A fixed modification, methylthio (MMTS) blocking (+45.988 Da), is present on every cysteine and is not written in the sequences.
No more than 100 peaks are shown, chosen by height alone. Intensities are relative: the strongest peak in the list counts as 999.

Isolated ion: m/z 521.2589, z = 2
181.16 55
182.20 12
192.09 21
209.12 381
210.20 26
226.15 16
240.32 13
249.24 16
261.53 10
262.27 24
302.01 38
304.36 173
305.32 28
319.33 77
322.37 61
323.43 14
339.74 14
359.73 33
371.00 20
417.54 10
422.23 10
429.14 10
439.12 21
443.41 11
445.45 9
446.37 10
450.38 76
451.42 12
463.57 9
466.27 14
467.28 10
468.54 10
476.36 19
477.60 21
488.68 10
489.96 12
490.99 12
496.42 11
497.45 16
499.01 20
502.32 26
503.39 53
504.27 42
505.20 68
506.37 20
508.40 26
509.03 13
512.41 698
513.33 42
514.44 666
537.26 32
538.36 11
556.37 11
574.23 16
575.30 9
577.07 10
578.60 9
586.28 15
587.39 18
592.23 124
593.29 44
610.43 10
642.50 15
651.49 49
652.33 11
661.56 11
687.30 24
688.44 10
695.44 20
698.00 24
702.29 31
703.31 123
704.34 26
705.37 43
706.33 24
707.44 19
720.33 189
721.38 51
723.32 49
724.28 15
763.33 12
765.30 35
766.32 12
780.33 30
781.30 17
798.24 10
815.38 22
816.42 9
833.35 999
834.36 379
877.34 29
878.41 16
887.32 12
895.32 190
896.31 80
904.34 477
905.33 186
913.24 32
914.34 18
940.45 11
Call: HALQSWGDK
ID confidence: 99%
Other candidates: nothing close
Modifications: none; Calculated monoisotopic mass: 1040.5039 Da; Precursor mass error: -0.7 ppm; Protein's organism: Bemisia tabaci; Precursor neutral mass: 1040.503 Da; Residues the ladder does not order: none
Fragment annotation: 505.20 -> y4, 592.23 -> y5, 720.33 -> y6, 833.35 -> y7, 904.34 -> y8, 209.12 -> b2, 537.26 -> b5, 723.32 -> b6, 780.33 -> b7, 895.32 -> b8, 302.01 -> y3-NH3, 702.29 -> y6-H2O, 703.31 -> y6-NH3, 815.38 -> y7-H2O, 705.37 -> b6-H2O, 877.34 -> b8-H2O, 181.16 -> a2, 512.41 -> p-H2O++, 506.37 -> y4 isotope, 538.36 -> b5 isotope, 593.29 -> y5 isotope, 704.34 -> y6-NH3 isotope, 721.38 -> y6 isotope, 724.28 -> b6 isotope, 781.30 -> b7 isotope, 816.42 -> y7-H2O isotope, 834.36 -> y7 isotope, 896.31 -> b8 isotope, 905.33 -> y8 isotope

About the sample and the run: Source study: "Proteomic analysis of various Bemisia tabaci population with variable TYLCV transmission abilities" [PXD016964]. The biological material was derived from Bemisia tabaci. Conditions of this sample: material: whole adult insects; medium: cotton seedlings. Proteolysis was carried out with trypsin. Run on LTQ Orbitrap Velos. Fragment masses are of low resolution, good to about 0.5 m/z.